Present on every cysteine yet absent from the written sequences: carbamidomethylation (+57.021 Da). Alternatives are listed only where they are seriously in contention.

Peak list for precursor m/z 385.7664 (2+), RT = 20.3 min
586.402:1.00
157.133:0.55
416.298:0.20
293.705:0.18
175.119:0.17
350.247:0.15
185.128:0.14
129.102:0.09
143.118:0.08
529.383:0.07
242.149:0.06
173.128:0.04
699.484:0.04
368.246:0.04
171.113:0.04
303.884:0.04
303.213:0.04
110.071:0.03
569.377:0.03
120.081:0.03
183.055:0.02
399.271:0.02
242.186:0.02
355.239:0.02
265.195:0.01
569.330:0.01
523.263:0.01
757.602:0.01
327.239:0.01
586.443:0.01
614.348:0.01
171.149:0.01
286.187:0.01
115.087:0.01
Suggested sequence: ALGILKR, probability 99%
Formula: C35H67N11O8
Error: +1.1 ppm
Share of listed intensity explained: 87%
Cleavages seen: 6 of 6
Protein's organism: Homo sapiens
Measured neutral mass: 769.518 Da
Residues the ladder does not order: none
Peak labels: int. LG-CO at 143.118 | a2 at 157.133 | int. LG at 171.113 | y1 at 175.119 | b2 at 185.128 | b3 at 242.149 | int. LK at 242.186 | y4 2+ at 265.195 | y2-NH3 at 286.187 | y5 2+ at 293.705 | y2 at 303.213 | y6 2+ at 350.247 | y3-NH3 at 399.271 | y3 at 416.298 | y4 at 529.383 | y5-NH3 at 569.377 | y5 at 586.402 | y6 at 699.484

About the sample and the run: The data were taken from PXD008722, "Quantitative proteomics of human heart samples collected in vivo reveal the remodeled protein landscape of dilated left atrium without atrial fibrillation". Organism of origin: Homo sapiens. Experimental condition: material: right atrium biopsy; clinical group: mitral valve regurgitation; fraction: 5. Protease used: trypsin. Acquisition details: instrument Q Exactive, fragmentation HCD.